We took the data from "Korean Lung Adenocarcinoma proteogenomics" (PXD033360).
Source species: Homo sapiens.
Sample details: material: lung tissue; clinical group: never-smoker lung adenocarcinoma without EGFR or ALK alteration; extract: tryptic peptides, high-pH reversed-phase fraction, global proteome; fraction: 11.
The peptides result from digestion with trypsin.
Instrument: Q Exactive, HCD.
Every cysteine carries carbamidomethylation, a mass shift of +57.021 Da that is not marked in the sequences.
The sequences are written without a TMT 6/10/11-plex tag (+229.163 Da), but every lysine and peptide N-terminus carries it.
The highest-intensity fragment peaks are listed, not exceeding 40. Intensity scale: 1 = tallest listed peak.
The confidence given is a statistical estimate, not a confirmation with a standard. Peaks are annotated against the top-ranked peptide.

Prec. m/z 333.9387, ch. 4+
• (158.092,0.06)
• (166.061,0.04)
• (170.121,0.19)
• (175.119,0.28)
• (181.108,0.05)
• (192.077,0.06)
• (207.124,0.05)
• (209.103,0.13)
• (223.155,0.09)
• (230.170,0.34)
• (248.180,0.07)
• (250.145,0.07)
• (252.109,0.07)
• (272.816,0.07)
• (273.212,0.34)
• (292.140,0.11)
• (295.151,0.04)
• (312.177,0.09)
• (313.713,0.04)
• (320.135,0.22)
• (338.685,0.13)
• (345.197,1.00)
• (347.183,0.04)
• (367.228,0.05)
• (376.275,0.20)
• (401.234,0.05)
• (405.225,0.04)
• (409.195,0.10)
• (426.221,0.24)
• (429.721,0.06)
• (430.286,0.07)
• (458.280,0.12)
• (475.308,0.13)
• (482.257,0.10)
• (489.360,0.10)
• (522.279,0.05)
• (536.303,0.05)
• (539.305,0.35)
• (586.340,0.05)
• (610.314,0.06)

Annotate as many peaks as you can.
158.092 -> y1-NH3+ | 175.119 -> y1+ | 181.108 -> AH-CO internal | 209.103 -> AH internal | 230.170 -> whole tag | 252.109 -> NH internal | 295.151 -> y2-NH3+ | 312.177 -> y2+ | 338.685 -> y5++ | 345.197 -> b1+ | 409.195 -> y3-NH3+ | 426.221 -> y3+ | 429.721 -> y7-NH3++ | 430.286 -> a2+ | 458.280 -> b2+ | 522.279 -> y4-NH3+ | 539.305 -> y4+ | 586.340 -> b3+

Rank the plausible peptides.
* DLQAHINHR: very high

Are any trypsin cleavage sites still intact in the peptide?
None.

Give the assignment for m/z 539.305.
What appears at m/z 539.305 is y4+, namely the last 4 residues (INHR), charge 1+.